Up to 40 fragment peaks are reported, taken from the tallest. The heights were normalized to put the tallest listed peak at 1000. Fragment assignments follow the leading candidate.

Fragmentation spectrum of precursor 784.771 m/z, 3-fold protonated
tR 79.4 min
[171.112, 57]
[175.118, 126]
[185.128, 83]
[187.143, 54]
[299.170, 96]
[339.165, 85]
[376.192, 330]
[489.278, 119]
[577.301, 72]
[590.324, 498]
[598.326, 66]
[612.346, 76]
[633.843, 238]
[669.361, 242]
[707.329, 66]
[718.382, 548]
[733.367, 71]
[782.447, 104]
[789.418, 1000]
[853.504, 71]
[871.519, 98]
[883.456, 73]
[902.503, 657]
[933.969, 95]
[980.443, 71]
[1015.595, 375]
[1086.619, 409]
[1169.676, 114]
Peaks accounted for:
- y1 +R, 175.118
- y3 +SN, 376.192
- y4 +L, 489.278
- y5 +T, 590.324
- y6 +Q, 718.382
- y7 +A, 789.418
- y8 +L, 902.503
- y9 +L, 1015.595
- y10 +A, 1086.619
- b2 +VA, 171.112
- b3 +Q, 299.170
- b5 +GK[+114.0429], 598.326
- b6 +A, 669.361
- b7 +L, 782.447
- b10(2+) +QEN, 577.301
- b11(2+) +L, 633.843
- b4-NH3, 339.165
- internal AL, 185.128
Interpretation: VAQGK[+114.0429]ALQENLALLAQTLSNR (firm, 99%)
Modifications: a diglycine remnant of ubiquitin on K5 | Molecular formula: C100H174N32O33 | Monoisotopic mass: 2351.2921 Da | Matched intensity: 87% | Bonds covered: 15 of 20 | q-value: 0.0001 | Protein: Centrosome-associated protein CEP250 (Cep250, Q60952) | Protein's organism: Mus musculus | Order not fixed by the main ion series: V1-A2, G4-K5, Q8-N10, S19-N20

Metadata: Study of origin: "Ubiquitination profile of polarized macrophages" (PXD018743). Species sampled: Mus musculus. The study profiles protein ubiquitination in mouse macrophages polarized by different stimuli. Macrophages treated with PBS (control), LPS (pro-inflammatory) or IL-4 (alternative stimulation) were subjected to ubiquitin-remnant (K-ε-GG) peptide enrichment and label-free LC-MS/MS, one run per condition. Recorded for this sample: material: macrophages; treatment: vehicle (PBS); extract: K-ε-GG ubiquitin remnant peptide enrichment. Digest: trypsin. The peptide ions were fragmented by HCD; the mass spectrometer was Q Exactive.